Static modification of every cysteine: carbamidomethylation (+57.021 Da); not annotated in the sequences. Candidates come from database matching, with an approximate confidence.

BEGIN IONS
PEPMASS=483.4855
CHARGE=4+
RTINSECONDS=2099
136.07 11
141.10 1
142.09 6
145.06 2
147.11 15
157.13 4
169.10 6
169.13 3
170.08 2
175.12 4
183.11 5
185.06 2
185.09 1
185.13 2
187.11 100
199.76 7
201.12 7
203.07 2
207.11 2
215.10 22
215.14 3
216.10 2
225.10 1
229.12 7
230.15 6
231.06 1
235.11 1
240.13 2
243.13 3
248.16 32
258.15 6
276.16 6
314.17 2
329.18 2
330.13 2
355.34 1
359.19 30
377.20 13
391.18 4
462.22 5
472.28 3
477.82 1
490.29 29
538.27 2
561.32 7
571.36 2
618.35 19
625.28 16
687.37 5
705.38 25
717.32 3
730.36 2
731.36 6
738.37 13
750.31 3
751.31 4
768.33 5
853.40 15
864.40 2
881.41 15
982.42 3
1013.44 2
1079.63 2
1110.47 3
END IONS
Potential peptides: {"DVDDGKHSQLMSGALETK": "very high"}
Mods: none | Elemental formula: C79H131N23O31S | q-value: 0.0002 | Protein match: Small ribosomal subunit protein uS13 (G4VH28) | Location: 89-106 | Taxon: Schistosoma mansoni | Measured neutral mass: 1929.913 Da | Residues whose order the peaks leave open: D1-V2, D4-Q9, L10-M11
Labelled peaks:
147.11 y1
248.16 y2
377.20 y3
490.29 y4
561.32 y5
618.35 y6
705.38 y7
215.10 b2
330.13 b3
982.42 b9
230.15 y2-H2O
359.19 y3-H2O
472.28 y4-H2O
687.37 y7-H2O
187.11 a2
145.06 SG internal
157.13 AL-CO internal
185.13 AL internal
203.07 DD-CO internal
215.14 LE-CO internal
216.10 SQ internal
225.10 HS internal
231.06 DD internal
243.13 LE internal
314.17 ALE internal
329.18 SQL internal

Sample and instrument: The biological source of the sample is Schistosoma mansoni. Proteins were digested with trypsin.